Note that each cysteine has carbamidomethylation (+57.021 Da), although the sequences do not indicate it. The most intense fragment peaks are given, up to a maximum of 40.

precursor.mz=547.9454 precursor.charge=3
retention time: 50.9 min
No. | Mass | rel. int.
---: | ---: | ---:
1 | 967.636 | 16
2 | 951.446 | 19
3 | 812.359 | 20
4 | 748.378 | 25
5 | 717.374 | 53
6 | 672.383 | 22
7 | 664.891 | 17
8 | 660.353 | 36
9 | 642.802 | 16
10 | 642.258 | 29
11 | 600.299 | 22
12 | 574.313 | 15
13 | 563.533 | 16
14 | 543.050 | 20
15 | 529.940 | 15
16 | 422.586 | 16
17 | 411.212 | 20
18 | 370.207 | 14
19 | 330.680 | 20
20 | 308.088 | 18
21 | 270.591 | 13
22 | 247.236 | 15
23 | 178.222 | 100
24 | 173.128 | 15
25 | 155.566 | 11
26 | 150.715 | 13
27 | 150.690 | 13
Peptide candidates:
  M[+15.9949]FLSM[+15.9949]LGIGPSKTEV (strong, 90%)
Theoretical neutral mass: 1640.8154 Da
Mass error: -0.6 ppm
Share of listed intensity explained: 28%
Cleavages seen: 4 of 14
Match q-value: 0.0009
Source protein: Uncharacterized protein (MSMEI_5730, I7GFU6)
Location: 40-54
Order not fixed by the main ion series: M1-M5, L6-G7, P10-V15
Explained peaks:
* 330.680 = y6^2
* 370.207 = int. GPSK
* 642.258 = b5
* 660.353 = y6
* 717.374 = y7
* 812.359 = b7

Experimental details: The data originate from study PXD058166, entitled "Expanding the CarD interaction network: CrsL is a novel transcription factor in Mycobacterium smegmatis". The sample under study is from Mycolicibacterium smegmatis. Protein cleavage by trypsin. Setup: Orbitrap Fusion Lumos, HCD.